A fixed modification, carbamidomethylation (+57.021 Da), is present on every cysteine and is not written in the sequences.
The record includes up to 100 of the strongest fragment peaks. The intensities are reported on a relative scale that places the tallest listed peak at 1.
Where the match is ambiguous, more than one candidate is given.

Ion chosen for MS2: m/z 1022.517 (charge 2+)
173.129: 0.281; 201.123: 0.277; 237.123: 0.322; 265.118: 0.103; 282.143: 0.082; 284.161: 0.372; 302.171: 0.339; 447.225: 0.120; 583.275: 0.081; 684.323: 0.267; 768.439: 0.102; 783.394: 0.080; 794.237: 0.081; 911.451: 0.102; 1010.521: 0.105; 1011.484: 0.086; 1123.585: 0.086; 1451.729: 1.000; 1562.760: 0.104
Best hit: SITYQPSGSIVQVTGDYTK - high, 99%
Chemical formula: C90H142N22O32; Theoretical neutral mass: 2043.0161 Da; Cleavages seen: 9 of 18; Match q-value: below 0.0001; From protein: ATP-dependent zinc metalloprotease FtsH (ftsH, A0AAX1K1F0); Neutral mass: 2043.019 Da
Labelled peaks: a(2) at 173.129, b(2) at 201.123, int. TY-CO at 237.123, int. TY at 265.118, b(3)-H2O at 284.161, b(3) at 302.171, b(4)-H2O at 447.225, y(5) at 583.275, y(6) at 684.323, y(7) at 783.394, y(8) at 911.451, y(9) at 1010.521, y(10) at 1123.585, y(14) at 1451.729, y(15)-NH3 at 1562.760

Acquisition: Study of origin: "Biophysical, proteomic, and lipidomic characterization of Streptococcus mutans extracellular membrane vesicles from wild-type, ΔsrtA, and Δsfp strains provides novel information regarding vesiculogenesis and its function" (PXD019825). The sample under study is from Streptococcus mutans serotype C. Recorded for this sample: material: cytoplasmic membrane; medium: Terleckyj defined medium; genotype: sfp deletion. The proteins were cleaved with trypsin. The instrument in this experiment was Q Exactive HF.